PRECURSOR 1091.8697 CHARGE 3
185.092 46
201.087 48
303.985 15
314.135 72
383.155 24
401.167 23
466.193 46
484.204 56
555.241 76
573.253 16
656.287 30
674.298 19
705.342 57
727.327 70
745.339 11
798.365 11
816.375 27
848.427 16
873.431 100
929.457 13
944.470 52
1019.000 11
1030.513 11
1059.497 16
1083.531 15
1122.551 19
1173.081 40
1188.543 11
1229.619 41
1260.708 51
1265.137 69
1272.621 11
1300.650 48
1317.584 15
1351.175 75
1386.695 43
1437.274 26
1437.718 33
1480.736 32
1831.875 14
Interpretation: (ac)-AAESTATAAITAELVSADKIEEDAPAPSTSADK (very strong, 99%)
Molecular formula: C137H225N35O57; Calculated monoisotopic mass: 3272.5784 Da; Error: +2.7 ppm; Bonds covered: 17 of 32; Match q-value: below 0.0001; Protein match: Nuclear autoantigenic sperm protein (NASP, Q2T9P4); Location: 2-34; Organism: Bos taurus; Order not fixed by the main ion series: A1-A2, A12-V15, S16-I20, P25-A26, P27-K33
Peak identities:
y7 705.34
y9 873.43
y10 944.47
y11 1059.50
y12 1188.54
y13 1317.58
y18 1831.88
y22++ 1122.55
y23++ 1173.08
y24++ 1229.62
y25++ 1265.14
y26++ 1300.65
y27++ 1351.18
y28++ 1386.70
y30++ 1480.74
b2 185.09
b3 314.14
b4 401.17
b6 573.25
b7 674.30
b8 745.34
b9 816.38
b10 929.46
b11 1030.51
b4-H2O 383.16
b5-H2O 484.20
b6-H2O 555.24
b7-H2O 656.29
b8-H2O 727.33
b9-H2O 798.37
b12-H2O 1083.53
internal AE 201.09

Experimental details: The analysed material came from Bos taurus. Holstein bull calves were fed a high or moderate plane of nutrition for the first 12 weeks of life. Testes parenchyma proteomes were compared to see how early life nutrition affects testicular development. Conditions of this sample: material: testes parenchyma. The proteins had been digested by trypsin. Mass spectrometer Q Exactive, fragmentation HCD.